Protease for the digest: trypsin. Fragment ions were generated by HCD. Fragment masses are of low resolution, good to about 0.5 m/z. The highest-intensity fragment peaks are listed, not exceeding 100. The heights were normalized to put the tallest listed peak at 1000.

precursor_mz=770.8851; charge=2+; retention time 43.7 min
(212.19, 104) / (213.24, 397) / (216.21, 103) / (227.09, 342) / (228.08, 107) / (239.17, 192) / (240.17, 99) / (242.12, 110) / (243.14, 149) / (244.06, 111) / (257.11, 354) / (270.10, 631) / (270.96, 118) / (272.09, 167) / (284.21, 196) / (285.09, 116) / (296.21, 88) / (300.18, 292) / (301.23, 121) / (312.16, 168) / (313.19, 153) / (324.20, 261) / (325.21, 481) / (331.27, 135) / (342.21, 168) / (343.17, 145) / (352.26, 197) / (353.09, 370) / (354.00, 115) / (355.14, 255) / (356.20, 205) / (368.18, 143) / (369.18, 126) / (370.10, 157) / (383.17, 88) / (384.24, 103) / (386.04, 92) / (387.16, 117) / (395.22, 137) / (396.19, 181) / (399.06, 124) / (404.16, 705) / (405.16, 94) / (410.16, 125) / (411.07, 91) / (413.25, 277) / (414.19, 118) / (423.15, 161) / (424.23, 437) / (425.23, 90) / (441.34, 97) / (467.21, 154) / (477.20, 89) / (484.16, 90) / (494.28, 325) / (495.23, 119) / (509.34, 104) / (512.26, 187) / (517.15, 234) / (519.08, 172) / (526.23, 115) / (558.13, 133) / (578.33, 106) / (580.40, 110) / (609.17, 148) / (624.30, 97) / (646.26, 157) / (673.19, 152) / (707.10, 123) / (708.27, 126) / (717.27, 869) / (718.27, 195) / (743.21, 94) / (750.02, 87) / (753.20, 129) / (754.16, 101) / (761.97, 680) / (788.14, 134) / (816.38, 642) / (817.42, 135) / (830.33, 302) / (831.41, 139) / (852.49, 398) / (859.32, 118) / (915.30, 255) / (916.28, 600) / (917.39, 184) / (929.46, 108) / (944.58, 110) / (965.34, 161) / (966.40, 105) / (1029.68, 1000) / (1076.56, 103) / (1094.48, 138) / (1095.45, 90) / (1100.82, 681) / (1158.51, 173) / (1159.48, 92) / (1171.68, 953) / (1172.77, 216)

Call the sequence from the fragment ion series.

The precursor at m/z 770.8851, charge 2+, has a neutral mass of 1539.756 Da.

The y ladder begins at 19.018 (water plus a proton) and is read from the C-terminus:
y? 395.22: +376.20 = residues left unassigned
y? 558.13: +162.91 = Y
y? 673.19: +115.06 = D
y? 788.14: +114.95 = D
y? 859.32: +71.18 = A
y? 916.28: +56.96 = G
y? 1029.68: +113.40 = L/I
y? 1158.51: +128.83 = E
Subtract the last y ion from the whole peptide (MH+): 382.25 = residues left unassigned

Take a proton (1.007) as the start and read the b series from the N-terminus:
b2 213.24: +212.23 = possibly D + P, or L/I + V (order not shown)
b3 270.10: +56.86 = G
b4 383.17: +113.07 = L/I
b5 512.26: +129.09 = E

Together the steps give {212.23}GLELGADDY{376.20}, with each open stretch written as its mass. Leu and Ile weigh the same, so both are written L.

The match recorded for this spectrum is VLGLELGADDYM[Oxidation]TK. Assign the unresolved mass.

212.23 = VL (calculated 212.152)
376.20 = M[Oxidation]TK (calculated 376.178)
Peptide mass: 1539.749 Da (calculated).

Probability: 0.99
Annotation: 395.22 (y3 +M[Oxidation]TK), 558.13 (y4 +Y), 673.19 (y5 +D), 788.14 (y6 +D), 859.32 (y7 +A), 916.28 (y8 +G), 1029.68 (y9 +L), 1158.51 (y10 +E), 213.24 (b2 +VL), 270.10 (b3 +G), 383.17 (b4 +L), 512.26 (b5 +E), 494.28 (b5-H2O), 242.12 (a3), 761.97 (parent-H2O(2+)), 495.23 (b5-H2O M+1), 917.39 (y8 M+1), 1159.48 (y10 M+1)